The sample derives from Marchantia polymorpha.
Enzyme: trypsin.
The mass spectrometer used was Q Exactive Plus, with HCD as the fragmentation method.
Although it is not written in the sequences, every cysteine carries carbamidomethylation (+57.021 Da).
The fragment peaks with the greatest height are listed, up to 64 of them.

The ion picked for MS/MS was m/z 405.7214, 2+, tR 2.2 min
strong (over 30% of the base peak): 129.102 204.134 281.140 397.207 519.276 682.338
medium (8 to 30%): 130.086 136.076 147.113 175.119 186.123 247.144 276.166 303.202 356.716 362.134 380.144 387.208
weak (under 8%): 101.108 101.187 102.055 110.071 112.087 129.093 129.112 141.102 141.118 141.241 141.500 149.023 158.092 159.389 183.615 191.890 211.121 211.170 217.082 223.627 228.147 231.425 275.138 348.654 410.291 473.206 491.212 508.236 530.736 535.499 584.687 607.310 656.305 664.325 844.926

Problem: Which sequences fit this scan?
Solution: KYSEVGK
Estimated probability: 0.99

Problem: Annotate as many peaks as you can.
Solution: 101.11 a1; 102.06 imm(E); 129.10 y1-H2O; 130.09 y1-NH3; 136.08 imm(Y); 147.11 y1; 186.12 y2-H2O; 204.13 y2; 217.08 SE internal; 275.14 b2-NH3; 303.20 y3; 362.13 YSE-H2O internal; 380.14 YSE internal; 397.21 parent-NH3(2+); 491.21 b4-NH3; 508.24 b4; 519.28 y5; 607.31 b5; 664.33 b6; 682.34 y6

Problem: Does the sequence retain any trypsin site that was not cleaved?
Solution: Cleavage was missed after K1, for a total of 1.

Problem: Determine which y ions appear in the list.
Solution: y1, y2, y3, y5 and y6.